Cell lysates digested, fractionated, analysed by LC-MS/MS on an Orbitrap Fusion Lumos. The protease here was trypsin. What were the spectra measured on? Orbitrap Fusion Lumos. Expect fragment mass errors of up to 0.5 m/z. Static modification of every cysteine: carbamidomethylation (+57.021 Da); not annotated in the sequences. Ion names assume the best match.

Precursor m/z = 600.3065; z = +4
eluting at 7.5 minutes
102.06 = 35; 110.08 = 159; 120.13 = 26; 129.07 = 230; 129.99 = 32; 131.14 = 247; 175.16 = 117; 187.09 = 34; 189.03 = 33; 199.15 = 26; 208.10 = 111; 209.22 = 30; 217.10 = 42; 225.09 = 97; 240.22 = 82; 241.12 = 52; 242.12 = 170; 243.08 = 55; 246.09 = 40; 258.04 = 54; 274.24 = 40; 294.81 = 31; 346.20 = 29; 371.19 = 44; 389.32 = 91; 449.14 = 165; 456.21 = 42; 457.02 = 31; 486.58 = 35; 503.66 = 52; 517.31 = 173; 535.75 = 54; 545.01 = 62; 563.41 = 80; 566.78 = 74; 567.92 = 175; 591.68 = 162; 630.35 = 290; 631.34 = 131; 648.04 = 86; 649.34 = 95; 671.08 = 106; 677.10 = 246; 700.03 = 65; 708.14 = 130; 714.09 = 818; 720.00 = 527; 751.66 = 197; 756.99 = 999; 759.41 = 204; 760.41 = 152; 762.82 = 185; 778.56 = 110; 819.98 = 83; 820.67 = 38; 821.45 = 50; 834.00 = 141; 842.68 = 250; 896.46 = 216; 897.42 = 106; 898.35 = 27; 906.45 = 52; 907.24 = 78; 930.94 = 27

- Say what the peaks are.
  - 175.16: y1
- 389.32: y3
- 517.31: y4
- 630.35: y5
- 759.41: y6
- 896.46: y7
- 649.34: y10^2
- 714.09: y11^2
- 842.68: y13^2
- 906.45: y14^2
- 720.00: y17^3
- 242.12: b2
- 225.09: b2-NH3
- 110.08: imm H
- 897.42: y7+i

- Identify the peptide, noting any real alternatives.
  LQESEKEKECLQHELQTIR
How sure: 0.99

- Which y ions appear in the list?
  y1, y3, y4, y5, y6, y7, y10, y11, y13, y14 and y17.